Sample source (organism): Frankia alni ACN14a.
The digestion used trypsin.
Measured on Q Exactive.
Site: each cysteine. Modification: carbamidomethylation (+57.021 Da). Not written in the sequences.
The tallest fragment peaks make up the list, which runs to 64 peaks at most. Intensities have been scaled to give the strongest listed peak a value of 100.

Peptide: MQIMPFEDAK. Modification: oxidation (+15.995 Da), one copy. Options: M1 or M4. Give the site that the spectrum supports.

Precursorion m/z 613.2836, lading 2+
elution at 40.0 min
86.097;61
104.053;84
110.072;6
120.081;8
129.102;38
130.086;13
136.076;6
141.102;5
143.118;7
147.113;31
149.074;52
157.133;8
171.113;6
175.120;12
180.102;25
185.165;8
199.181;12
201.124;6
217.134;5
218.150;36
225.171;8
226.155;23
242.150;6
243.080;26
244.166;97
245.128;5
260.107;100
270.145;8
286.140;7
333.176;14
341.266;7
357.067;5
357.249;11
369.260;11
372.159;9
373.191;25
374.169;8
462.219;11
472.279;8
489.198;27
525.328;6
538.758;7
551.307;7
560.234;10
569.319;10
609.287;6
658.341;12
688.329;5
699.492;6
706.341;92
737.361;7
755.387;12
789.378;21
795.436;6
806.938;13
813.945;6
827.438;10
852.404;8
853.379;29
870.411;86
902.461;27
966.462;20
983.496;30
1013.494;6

Answer: M4 (MQIM[Oxidation]PFEDAK). Judged by b2 at 260.107, b3 at 373.191 and y7 at 853.379, the fit is to M4 and not to M1.

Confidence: 99%
Matched peaks:
- 86.097: immonium L/I
- 104.053: immonium M
- 120.081: immonium F
- 129.102: y1-H2O
- 130.086: y1-NH3
- 147.113: y1
- 201.124: y2-NH3
- 217.134: internal PF-CO
- 218.150: y2
- 242.150: internal QI
- 243.080: b2-NH3
- 245.128: internal PF
- 260.107: b2
- 333.176: y3
- 373.191: b3
- 374.169: internal PFE
- 462.219: y4
- 489.198: internal PFED
- 538.758: y9-H2O^2+
- 560.234: internal PFEDA
- 609.287: y5
- 688.329: y6-H2O
- 706.341: y6
- 789.378: y7-CH4SO
- 853.379: y7
- 902.461: y8-CH4SO
- 966.462: y8